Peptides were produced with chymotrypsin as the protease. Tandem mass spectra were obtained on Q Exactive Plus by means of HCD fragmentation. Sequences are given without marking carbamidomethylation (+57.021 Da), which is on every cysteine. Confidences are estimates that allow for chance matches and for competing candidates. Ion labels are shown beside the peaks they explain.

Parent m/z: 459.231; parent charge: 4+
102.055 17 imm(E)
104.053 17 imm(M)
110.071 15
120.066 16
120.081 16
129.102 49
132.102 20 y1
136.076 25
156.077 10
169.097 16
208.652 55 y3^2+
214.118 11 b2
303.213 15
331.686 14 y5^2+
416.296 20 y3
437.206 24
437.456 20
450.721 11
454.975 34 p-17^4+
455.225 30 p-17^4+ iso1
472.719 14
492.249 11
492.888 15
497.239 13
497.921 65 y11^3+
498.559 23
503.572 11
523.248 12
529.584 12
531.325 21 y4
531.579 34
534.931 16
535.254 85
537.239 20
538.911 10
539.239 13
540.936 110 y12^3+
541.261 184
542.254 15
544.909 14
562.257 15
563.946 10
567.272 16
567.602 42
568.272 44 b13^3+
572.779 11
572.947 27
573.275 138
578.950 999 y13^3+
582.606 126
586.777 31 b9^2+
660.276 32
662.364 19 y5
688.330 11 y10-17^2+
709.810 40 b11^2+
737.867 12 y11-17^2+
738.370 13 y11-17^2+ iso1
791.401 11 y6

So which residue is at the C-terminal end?
L/I = leucine or isoleucine.

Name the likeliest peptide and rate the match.
- VNEVRRCEEMDRKL: 99%